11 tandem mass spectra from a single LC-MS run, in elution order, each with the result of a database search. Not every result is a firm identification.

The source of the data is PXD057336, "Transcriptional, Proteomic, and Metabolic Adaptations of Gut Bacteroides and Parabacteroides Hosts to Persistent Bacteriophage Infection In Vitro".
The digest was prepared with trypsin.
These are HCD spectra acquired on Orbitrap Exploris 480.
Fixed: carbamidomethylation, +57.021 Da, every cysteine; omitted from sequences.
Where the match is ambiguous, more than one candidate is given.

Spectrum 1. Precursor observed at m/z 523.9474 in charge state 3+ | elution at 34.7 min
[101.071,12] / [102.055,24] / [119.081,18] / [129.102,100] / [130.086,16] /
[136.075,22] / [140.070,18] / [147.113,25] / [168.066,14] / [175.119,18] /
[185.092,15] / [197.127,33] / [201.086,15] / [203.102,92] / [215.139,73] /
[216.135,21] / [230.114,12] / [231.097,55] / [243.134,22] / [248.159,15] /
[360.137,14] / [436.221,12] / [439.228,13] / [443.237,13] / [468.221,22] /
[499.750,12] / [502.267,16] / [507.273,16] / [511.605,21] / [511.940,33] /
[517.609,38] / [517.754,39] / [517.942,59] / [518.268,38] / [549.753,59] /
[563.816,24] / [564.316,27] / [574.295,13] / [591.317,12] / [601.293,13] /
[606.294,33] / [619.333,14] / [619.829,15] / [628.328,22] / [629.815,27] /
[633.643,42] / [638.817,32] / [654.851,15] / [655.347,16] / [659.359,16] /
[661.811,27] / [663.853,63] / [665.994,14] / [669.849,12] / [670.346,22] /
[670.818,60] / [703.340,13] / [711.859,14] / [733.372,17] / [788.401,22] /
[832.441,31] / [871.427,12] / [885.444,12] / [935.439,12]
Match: ELAELKEQEKSHK at M+1
How sure: 0.99
Peak assignments:
* 101.071 = imm. Q
* 102.055 = a1
* 129.102 = y1-H2O
* 130.086 = y1-NH3
* 147.113 = y1
* 215.139 = a2
* 243.134 = b2
* 507.273 = y8++
* 517.609 = precursor-H2O+++
* 517.942 = precursor-NH3+++
* 563.816 = y9++
* 564.316 = y9++ M+1
* 591.317 = b10-NH3++
* 619.333 = y10-H2O++
* 619.829 = y10-NH3++
* 628.328 = y10++
* 654.851 = y11-H2O++
* 655.347 = y11-NH3++
* 663.853 = y11++
* 703.340 = b12-NH3++
* 711.859 = b12++
* 885.444 = y7

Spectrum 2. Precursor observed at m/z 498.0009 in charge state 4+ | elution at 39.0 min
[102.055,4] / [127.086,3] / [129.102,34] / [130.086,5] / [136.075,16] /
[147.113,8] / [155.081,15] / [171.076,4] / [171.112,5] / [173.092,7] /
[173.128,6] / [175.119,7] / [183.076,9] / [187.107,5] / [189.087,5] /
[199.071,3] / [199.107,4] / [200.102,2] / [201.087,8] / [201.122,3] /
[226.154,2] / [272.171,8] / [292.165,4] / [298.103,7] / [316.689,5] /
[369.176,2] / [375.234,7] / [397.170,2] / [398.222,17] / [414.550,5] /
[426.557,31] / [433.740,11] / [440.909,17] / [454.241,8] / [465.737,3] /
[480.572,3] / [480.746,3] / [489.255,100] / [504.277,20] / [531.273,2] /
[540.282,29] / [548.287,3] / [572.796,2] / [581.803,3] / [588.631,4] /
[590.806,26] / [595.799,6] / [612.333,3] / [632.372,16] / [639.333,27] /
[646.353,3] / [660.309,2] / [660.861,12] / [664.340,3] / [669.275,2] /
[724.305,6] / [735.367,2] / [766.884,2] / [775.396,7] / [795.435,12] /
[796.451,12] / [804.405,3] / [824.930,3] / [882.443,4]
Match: ATAD(-18.01)VNDPKYKEDQATLK
How sure: 0.40
Next best: AT(-18.01)ADVNDPKYKEDQATLK - 0.40; none of these - 0.20
These differ only in where the modification sits.
Peak assignments (first sequence):
* 102.055 = imm. E
* 129.102 = y1-H2O
* 130.086 = y1-NH3
* 136.075 = imm. Y
* 147.113 = y1
* 155.081 = b2-H2O
* 173.092 = b2
* 440.909 = y11+++
* 548.287 = y9++
* 612.333 = y10++
* 660.861 = y11++
* 766.884 = y13-NH3++
* 775.396 = y13++
* 804.405 = y7
* 824.930 = y14++

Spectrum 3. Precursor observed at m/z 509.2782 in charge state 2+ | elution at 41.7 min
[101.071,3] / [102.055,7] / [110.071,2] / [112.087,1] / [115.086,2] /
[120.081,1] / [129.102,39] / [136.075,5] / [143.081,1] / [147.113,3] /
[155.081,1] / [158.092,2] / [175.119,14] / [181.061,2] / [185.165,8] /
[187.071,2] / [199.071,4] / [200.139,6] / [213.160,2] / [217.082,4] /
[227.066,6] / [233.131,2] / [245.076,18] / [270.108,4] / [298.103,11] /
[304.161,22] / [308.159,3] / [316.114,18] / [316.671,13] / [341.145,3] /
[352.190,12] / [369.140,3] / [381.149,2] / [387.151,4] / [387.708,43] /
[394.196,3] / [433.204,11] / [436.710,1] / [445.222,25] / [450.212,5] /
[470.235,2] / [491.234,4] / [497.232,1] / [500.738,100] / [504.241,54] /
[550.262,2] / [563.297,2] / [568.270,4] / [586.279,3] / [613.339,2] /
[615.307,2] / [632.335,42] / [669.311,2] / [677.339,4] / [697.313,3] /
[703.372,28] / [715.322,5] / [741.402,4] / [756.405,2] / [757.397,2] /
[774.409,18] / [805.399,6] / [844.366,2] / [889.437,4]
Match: VIQNIGM(+15.99)AR
How sure: 0.55
Next best: VIQNIGMSR - 0.20; none of these - 0.25
Another sequence also explains some of the peaks.
Peak assignments (first sequence):
* 101.071 = imm. Q
* 112.087 = imm. R-NH3
* 158.092 = y1-NH3
* 175.119 = y1
* 185.165 = a2
* 213.160 = b2
* 450.212 = y4
* 563.297 = y5
* 613.339 = y6-CH4SO
* 677.339 = y6
* 741.402 = y7-CH4SO
* 805.399 = y7

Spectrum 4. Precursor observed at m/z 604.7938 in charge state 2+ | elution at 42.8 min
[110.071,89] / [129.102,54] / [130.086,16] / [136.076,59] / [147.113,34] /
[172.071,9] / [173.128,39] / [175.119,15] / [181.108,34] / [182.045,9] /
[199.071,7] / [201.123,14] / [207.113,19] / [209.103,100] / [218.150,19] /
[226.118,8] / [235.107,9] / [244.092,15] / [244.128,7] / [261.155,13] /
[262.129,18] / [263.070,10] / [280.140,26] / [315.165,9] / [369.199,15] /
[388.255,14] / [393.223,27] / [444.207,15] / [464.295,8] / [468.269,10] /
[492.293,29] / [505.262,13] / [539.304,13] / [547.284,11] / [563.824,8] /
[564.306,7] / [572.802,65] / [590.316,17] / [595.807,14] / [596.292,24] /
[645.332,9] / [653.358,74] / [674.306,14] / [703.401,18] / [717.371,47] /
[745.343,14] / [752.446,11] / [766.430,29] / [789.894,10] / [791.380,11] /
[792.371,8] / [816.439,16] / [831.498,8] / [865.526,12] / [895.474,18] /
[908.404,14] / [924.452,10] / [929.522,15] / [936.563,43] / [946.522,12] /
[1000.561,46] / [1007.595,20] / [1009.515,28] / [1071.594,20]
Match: DM(+15.99)DKLSN(+0.98)GLAK
How sure: 0.90
Peak assignments:
* 129.102 = y1-H2O
* 130.086 = y1-NH3
* 147.113 = y1
* 199.071 = b2-CH4SO
* 201.123 = y2-NH3
* 218.150 = y2
* 263.070 = b2
* 388.255 = y4
* 547.284 = y10++
* 590.316 = y6
* 596.292 = precursor-NH3++
* 703.401 = y7
* 831.498 = y8
* 946.522 = y9

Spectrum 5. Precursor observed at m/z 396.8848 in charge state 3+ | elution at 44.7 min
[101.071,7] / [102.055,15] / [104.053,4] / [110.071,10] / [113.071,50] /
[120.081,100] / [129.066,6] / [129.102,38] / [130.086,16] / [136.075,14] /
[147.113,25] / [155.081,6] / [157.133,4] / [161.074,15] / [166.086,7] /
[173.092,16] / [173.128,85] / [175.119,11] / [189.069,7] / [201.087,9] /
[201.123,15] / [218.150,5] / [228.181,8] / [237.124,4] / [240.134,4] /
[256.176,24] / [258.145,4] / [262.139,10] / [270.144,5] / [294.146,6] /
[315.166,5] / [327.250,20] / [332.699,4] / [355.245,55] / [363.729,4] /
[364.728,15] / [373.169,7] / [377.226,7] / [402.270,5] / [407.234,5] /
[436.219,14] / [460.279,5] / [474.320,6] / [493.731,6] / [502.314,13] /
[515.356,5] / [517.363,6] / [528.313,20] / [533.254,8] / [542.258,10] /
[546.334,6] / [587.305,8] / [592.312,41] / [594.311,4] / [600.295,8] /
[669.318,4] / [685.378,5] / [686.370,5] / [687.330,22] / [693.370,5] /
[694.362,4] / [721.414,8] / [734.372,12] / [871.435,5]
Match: RVVFSN(-17.03)LQDK
How sure: 0.35
Next best: RVVFSNLQ(-17.03)DK - 0.35; none of these - 0.30
These differ only in where the modification sits.
Peak assignments (first sequence):
* 101.071 = imm. Q
* 120.081 = b2-NH3++
* 129.102 = y1-H2O
* 130.086 = y1-NH3
* 147.113 = y1
* 228.181 = a2
* 256.176 = b2
* 262.139 = y2
* 327.250 = a3
* 355.245 = b3
* 373.169 = y3-NH3
* 474.320 = a4
* 502.314 = b4
* 600.295 = y5
* 669.318 = y6-H2O
* 687.330 = y6

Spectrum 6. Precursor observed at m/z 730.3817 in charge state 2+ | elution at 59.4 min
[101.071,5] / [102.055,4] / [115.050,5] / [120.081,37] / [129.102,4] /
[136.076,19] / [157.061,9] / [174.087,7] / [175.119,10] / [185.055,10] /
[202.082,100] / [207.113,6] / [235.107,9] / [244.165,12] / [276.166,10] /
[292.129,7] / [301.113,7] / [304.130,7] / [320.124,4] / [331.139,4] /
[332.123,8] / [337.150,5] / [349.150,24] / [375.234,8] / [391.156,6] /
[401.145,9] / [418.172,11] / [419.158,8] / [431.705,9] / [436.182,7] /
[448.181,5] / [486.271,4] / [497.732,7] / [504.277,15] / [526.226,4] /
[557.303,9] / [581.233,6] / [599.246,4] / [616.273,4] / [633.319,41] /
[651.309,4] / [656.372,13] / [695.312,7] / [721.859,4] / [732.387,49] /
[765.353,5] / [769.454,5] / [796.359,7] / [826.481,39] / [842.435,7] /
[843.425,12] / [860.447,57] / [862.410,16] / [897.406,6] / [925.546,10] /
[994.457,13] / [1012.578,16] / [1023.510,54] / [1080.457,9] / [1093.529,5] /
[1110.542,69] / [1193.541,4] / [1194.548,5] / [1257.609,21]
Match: FN(+0.98)GQSVGIVANQPK
How sure: 0.99
Peak assignments:
* 101.071 = imm. Q
* 120.081 = imm. F
* 129.102 = y1-H2O
* 235.107 = a2
* 244.165 = y2
* 292.129 = a3
* 320.124 = b3
* 448.181 = b4
* 486.271 = y4
* 557.303 = y5
* 616.273 = b6-H2O
* 656.372 = y6
* 769.454 = y7
* 826.481 = y8
* 925.546 = y9
* 1012.578 = y10

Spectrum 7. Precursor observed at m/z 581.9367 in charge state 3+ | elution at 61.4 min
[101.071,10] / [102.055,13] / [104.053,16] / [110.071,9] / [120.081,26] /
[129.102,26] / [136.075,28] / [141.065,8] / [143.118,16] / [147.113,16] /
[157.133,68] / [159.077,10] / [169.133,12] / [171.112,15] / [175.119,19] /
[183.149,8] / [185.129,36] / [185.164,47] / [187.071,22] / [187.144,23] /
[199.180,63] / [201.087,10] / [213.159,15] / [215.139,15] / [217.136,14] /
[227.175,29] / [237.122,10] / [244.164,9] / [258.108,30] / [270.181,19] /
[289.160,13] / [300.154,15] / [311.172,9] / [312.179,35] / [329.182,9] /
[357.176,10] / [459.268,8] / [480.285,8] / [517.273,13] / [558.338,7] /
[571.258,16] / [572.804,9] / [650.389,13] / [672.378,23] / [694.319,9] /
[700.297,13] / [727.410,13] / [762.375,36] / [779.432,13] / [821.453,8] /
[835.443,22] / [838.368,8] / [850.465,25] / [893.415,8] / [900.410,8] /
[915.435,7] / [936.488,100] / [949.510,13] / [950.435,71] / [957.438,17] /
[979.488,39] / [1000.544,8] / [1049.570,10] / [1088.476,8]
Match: ADAVVAEMGSLEGSN(+0.98)HR
How sure: 0.95
Peak assignments:
* 102.055 = imm. E
* 104.053 = imm. M
* 110.071 = imm. H
* 159.077 = a2
* 175.119 = y1
* 187.071 = b2
* 258.108 = b3
* 312.179 = y2
* 329.182 = a4
* 357.176 = b4
* 571.258 = y5
* 694.319 = y13++
* 700.297 = y6
* 900.410 = y8
* 957.438 = y9
* 1088.476 = y10

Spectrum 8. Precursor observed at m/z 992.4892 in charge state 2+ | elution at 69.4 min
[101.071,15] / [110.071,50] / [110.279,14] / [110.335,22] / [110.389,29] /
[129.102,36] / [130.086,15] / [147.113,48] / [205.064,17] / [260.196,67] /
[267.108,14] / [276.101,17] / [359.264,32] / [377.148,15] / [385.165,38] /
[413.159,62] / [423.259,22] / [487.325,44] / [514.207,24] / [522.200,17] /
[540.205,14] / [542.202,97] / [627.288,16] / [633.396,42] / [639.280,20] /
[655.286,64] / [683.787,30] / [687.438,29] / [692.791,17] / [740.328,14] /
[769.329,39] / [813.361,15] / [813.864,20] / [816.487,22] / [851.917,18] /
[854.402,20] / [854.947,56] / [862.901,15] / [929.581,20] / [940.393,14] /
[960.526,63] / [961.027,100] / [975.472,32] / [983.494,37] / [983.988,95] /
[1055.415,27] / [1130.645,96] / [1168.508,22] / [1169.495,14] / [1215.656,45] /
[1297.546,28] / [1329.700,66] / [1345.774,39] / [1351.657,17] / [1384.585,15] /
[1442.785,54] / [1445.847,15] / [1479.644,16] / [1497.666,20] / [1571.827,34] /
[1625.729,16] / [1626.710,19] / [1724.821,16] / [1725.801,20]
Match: none found

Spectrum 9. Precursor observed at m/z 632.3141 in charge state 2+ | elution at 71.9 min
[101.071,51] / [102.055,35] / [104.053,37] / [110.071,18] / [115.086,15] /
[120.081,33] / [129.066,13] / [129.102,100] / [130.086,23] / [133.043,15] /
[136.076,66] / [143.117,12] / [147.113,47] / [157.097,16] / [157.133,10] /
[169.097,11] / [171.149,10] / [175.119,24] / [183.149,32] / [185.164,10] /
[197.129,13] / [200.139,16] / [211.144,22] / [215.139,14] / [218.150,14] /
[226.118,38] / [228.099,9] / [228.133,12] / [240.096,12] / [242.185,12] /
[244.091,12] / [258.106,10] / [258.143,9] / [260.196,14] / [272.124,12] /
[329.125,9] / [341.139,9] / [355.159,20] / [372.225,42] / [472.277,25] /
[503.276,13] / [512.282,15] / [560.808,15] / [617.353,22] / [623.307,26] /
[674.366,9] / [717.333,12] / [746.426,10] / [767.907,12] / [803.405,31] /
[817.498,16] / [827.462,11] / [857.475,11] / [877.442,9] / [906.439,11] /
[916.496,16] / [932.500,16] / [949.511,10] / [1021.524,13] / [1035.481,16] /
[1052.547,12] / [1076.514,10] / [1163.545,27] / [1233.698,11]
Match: VSCIEEIAWR at M+1
How sure: 0.90
Peak assignments:
* 102.055 = imm. E
* 133.043 = imm. C(cam)
* 169.097 = b2-H2O
* 175.119 = y1
* 329.125 = b3-H2O
* 623.307 = precursor-NH3++
* 674.366 = y5
* 803.405 = y6
* 916.496 = y7
* 1076.514 = y8
* 1163.545 = y9

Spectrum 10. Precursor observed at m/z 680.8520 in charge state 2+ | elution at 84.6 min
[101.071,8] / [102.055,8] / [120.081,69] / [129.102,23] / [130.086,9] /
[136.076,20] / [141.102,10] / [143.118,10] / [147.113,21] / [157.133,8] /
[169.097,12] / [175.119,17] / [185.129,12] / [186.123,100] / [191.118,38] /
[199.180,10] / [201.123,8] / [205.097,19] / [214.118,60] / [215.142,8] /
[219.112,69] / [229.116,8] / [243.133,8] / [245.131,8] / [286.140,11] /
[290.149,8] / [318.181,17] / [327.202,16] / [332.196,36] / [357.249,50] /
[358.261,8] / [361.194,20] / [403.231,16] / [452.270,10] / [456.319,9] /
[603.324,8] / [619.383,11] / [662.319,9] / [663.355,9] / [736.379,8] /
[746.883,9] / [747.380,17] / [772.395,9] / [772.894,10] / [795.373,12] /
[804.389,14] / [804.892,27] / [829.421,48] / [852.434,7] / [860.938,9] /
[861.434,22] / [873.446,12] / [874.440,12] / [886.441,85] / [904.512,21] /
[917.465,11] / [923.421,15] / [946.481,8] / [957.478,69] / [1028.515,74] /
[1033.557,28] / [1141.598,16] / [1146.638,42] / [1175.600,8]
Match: AFIAAGPEIEWR at M+1
How sure: 0.90
Peak assignments:
* 102.055 = imm. E
* 120.081 = imm. F
* 157.133 = int(IA-CO)
* 175.119 = y1
* 185.129 = int(IA)
* 191.118 = a2
* 219.112 = b2
* 243.133 = int(EI)
* 332.196 = b3
* 361.194 = y2
* 403.231 = b4
* 603.324 = y4
* 829.421 = y6
* 886.441 = y7
* 957.478 = y8
* 1028.515 = y9
* 1141.598 = y10

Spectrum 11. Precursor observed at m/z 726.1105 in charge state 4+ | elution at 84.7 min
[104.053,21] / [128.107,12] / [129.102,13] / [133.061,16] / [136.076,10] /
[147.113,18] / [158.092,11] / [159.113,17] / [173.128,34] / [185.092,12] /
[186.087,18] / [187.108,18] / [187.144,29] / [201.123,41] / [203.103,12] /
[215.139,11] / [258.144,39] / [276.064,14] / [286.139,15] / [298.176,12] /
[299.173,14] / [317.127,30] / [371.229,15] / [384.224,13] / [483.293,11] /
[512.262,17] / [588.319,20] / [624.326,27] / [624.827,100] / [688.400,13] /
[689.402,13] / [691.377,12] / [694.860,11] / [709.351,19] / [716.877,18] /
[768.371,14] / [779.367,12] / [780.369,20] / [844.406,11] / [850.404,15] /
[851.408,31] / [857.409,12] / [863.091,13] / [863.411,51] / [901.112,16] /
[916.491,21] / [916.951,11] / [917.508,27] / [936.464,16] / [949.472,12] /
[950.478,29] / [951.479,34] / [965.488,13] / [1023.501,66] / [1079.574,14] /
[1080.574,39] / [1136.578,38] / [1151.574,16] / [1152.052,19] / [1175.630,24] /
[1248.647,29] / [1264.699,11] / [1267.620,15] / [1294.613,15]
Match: VTIGDIDENIAHVEVN(+0.98)GTPYKVEMEK
How sure: 0.35
Next best: VTIGDIDEN(+0.98)IAHVEVNGTPYKVEMEK - 0.10; none of these - 0.55
These differ only in where the modification sits.
Peak assignments (first sequence):
* 104.053 = imm. M
* 129.102 = y1-H2O
* 136.076 = imm. Y
* 147.113 = y1
* 173.128 = a2
* 201.123 = b2
* 258.144 = y2-H2O
* 286.139 = int(IGD)
* 299.173 = int(NIA)
* 371.229 = b4
* 512.262 = y8++
* 768.371 = y20+++
* 844.406 = y22+++
* 863.411 = y23+++
* 901.112 = y24+++
* 1152.052 = y20++
* 1294.613 = y23++